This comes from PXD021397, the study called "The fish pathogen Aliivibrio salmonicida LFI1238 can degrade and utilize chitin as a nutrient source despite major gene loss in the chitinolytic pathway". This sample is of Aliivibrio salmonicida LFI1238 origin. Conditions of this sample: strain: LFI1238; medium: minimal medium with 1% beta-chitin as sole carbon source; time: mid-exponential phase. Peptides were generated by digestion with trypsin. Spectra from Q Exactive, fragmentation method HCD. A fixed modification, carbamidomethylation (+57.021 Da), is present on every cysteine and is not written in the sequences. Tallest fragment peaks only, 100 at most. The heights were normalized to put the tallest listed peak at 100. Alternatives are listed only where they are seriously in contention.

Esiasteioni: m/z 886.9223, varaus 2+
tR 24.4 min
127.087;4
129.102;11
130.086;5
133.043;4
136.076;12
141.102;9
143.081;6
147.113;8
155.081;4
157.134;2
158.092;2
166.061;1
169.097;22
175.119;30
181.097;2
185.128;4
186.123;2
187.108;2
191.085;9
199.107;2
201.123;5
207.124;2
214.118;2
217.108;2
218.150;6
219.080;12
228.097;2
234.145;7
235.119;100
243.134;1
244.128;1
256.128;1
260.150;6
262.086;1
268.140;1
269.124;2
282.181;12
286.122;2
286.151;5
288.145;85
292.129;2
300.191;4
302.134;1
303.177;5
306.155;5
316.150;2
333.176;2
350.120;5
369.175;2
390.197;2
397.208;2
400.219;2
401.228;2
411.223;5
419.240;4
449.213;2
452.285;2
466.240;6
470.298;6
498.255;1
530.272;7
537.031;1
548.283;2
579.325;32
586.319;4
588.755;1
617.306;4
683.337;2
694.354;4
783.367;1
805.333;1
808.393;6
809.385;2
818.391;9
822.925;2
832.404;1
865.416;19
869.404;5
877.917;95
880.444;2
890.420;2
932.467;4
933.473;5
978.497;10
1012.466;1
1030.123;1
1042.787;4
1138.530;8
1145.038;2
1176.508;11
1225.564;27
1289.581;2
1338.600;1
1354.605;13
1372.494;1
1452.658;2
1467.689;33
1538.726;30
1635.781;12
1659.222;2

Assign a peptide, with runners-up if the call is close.
HPALESCLGNDIYQR
Assignment confidence: 99%
Also possible: n/a

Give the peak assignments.
175.119 y1; 303.177 y2; 466.240 y3; 579.325 y4; 694.354 y5; 808.393 y6; 865.416 y7; 978.497 y8; 1138.530 y9; 1225.564 y10; 1354.605 y11; 1467.689 y12; 1538.726 y13; 1635.781 y14; 818.391 y14^2+; 235.119 b2; 306.155 b3; 419.240 b4; 548.283 b5; 158.092 y1-17; 286.151 y2-17; 449.213 y3-17; 809.385 y14-18^2+; 217.108 b2-18; 288.145 b3-18; 401.228 b4-18; 530.272 b5-18; 617.306 b6-18; 890.420 b8-18; 1176.508 b11-18; 588.755 b11-18^2+; 1452.658 b13-18; 207.124 a2; 877.917 parent-18^2+; 141.102 int PA-28; 157.134 int AL-28; 169.097 int PA; 185.128 int AL; 243.134 int LE; 282.181 int PAL; 292.129 int YQ; 411.223 int PALE; 498.255 int PALES; 133.043 Imm-C(cam); 136.076 Imm-Y

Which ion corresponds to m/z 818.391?
The signal at m/z 818.391 is annotated y14^2+: the last 14 residues (PALESCLGNDIYQR), charge 2+.

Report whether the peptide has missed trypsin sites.
Missed sites: 0.

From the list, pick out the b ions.
b2, b3, b4 and b5.